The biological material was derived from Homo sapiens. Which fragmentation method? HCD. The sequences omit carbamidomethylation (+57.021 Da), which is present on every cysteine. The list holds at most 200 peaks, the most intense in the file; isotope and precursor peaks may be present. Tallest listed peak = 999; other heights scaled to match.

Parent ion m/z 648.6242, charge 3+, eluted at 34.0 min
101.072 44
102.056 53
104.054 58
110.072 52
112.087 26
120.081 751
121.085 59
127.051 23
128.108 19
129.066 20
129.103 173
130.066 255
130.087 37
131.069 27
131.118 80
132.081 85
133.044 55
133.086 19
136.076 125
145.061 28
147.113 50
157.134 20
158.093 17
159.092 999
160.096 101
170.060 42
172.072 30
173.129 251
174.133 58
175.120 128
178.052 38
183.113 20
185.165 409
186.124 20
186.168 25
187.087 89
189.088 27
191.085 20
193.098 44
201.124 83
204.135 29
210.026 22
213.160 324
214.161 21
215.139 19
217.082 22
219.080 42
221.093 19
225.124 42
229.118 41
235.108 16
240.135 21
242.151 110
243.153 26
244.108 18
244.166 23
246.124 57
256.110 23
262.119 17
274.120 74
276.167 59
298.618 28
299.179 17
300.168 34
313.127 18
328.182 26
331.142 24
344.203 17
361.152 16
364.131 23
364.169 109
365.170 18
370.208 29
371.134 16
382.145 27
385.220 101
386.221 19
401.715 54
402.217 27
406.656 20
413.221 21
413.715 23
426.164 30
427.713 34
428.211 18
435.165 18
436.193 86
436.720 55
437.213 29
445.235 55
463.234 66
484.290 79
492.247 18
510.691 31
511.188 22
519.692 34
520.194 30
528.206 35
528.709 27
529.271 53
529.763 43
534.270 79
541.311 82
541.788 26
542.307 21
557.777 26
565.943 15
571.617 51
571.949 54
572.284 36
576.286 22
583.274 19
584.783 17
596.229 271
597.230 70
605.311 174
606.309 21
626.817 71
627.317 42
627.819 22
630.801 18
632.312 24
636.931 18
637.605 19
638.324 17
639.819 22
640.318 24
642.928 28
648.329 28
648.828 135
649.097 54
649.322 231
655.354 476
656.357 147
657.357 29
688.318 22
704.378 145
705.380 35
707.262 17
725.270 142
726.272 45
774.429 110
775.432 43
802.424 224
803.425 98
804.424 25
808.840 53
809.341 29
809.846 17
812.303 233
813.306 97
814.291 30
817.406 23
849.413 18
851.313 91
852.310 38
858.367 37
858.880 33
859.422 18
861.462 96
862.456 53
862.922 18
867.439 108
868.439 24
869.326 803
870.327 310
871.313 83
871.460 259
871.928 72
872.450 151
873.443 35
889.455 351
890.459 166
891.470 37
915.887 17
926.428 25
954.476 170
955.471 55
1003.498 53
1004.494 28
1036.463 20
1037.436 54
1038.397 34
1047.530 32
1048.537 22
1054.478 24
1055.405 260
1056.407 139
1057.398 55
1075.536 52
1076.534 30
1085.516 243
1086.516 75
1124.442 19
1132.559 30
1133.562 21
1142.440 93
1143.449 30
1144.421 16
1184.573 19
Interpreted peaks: 175.120 -> y1 | 276.167 -> y2 | 596.229 -> y4 | 298.618 -> y4 2+ | 725.270 -> y5 | 812.303 -> y6 | 406.656 -> y6 2+ | 869.326 -> y7 | 435.165 -> y7 2+ | 1055.405 -> y8 | 528.206 -> y8 2+ | 1142.440 -> y9 | 385.220 -> b3 | 484.290 -> b4 | 541.311 -> b5 | 655.354 -> b6 | 328.182 -> b6 2+ | 802.424 -> b7 | 401.715 -> b7 2+ | 889.455 -> b8 | 445.235 -> b8 2+ | 1075.536 -> b9 | 1132.559 -> b10 | 158.093 -> y1-NH3 | 707.262 -> y5-H2O | 851.313 -> y7-H2O | 426.164 -> y7-H2O 2+ | 519.692 -> y8-NH3 2+ | 638.324 -> b6-NH3 | 436.720 -> b8-NH3 2+ | 529.271 -> b9-H2O 2+ | 529.763 -> b9-NH3 2+ | 557.777 -> b10-H2O 2+ | 774.429 -> a7 | 861.462 -> a8 | 127.051 -> int GS-H2O | 145.061 -> int GS | 172.072 -> int GN | 189.088 -> int SE-CO | 201.124 -> int LD-CO | 217.082 -> int SE | 229.118 -> int LD | 235.108 -> int FS | 244.108 -> int WG | 246.124 -> int SW-CO | 256.110 -> int SW-H2O | 262.119 -> int NF | 274.120 -> int SW | 331.142 -> int SWG | 102.056 -> imm. E | 112.087 -> imm. R-NH3 | 120.081 -> imm. F | 133.044 -> imm. C(cam) | 159.092 -> imm. W | 121.085 -> imm. F 13C | 160.096 -> imm. W 13C | 386.221 -> b3 13C | 402.217 -> b7 2+ 13C | 520.194 -> y8-NH3 2+ 13C | 528.709 -> y8 2+ 13C | 597.230 -> y4 13C | 656.357 -> b6 13C | 657.357 -> b6 13C2 | 726.272 -> y5 13C | 775.432 -> a7 13C | 803.425 -> b7 13C | 804.424 -> b7 13C2 | 813.306 -> y6 13C | 852.310 -> y7-H2O 13C | 870.327 -> y7 13C | 890.459 -> b8 13C | 891.470 -> b8 13C2 | 1056.407 -> y8 13C | 1076.534 -> b9 13C | 1133.562 -> b10 13C | 1143.449 -> y9 13C
Best hit: RLDVGNFSWGSECCTR
Posterior probability: 99%
Modifications: only the fixed ones
Elemental formula: C80H122N26O27S2
Error: +4.8 ppm
Intensity explained: 54%
Protein match: Small ribosomal subunit protein eS8 (RPS8, P62241)
Species: Homo sapiens